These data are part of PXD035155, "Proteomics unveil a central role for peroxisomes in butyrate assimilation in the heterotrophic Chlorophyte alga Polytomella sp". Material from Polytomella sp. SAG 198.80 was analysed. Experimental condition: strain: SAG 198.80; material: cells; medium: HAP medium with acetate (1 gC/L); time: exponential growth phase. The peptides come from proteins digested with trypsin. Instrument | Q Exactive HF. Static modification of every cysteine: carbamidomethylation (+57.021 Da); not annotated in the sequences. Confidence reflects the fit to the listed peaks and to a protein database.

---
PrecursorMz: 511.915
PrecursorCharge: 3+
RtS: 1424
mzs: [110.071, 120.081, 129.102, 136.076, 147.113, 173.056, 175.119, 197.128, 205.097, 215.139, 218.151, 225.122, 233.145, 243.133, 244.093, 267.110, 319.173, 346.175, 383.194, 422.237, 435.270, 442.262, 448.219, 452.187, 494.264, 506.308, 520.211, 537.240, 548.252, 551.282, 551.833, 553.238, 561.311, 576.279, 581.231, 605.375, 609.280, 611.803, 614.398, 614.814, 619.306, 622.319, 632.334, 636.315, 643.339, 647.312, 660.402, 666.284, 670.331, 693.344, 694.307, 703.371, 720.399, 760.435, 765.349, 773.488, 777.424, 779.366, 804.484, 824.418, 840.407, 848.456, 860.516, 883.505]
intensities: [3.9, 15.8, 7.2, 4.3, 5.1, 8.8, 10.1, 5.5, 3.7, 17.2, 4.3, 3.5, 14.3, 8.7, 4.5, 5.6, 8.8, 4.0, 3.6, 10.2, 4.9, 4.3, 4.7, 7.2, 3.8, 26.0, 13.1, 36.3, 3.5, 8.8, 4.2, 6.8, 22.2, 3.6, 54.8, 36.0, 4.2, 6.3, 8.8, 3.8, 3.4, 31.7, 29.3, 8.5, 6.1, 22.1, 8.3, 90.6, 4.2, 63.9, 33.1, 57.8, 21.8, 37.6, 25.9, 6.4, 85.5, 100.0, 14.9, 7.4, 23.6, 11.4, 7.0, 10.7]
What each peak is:
* 110.071 = H immonium
* 120.081 = F immonium
* 129.102 = y1-H2O
* 147.113 = y1
* 218.151 = y2
* 267.110 = b2
* 422.237 = y4
* 452.187 = b4
* 551.282 = y5
* 553.238 = a5
* 581.231 = b5
* 622.319 = y6
* 693.344 = y7
* 694.307 = b6
Rank 1: HEQGEIFAAEGFAK (99%)
Chemical formula: C69H100N18O22
Matched intensity: 23%
Bond coverage: 10 of 13
Source protein: Acetolactate synthase (PPAR00522_LOCUS22260, A0A7S0YXN6)
Position in protein: 133-146
Measured neutral mass: 1532.723 Da